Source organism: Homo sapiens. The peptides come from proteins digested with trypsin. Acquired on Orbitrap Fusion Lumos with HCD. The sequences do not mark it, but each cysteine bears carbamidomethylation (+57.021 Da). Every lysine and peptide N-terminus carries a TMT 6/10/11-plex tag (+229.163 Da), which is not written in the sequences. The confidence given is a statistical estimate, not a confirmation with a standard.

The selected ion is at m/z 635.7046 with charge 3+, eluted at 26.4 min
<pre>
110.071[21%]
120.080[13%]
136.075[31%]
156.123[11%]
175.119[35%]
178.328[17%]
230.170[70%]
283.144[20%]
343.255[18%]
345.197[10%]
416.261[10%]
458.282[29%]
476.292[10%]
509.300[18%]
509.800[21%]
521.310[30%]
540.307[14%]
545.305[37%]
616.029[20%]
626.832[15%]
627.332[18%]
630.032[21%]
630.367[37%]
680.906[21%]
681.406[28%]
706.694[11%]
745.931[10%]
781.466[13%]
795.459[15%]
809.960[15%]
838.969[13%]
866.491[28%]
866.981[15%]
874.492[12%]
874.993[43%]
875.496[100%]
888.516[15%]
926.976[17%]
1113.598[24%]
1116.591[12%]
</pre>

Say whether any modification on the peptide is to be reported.
No modifications to list.

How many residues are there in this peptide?
It contains 10 residues.

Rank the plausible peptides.
DKADKDEQIR (very high)

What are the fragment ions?
| m/z | ion |
|---|---|
| 175.119 | y1 |
| 230.170 | tag ion |
| 345.197 | b1 |
| 416.261 | y3 |
| 509.300 | y6²⁺ |
| 509.800 | y6²⁺ iso1 |
| 545.305 | y4 |
| 630.032 | precursor-NH3³⁺ |
| 630.367 | precursor-NH3³⁺ iso1 |
| 680.906 | b6²⁺ |
| 681.406 | b6²⁺ iso1 |
| 888.516 | b4 |

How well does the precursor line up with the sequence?
Calculation gives m/z 635.7051, hence an error of -0.8 ppm.

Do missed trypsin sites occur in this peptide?
2 left uncut: after K2 and K5.

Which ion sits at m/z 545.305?
The peak at m/z 545.305 comes from y4, that is, the last 4 residues (EQIR), charge 1+.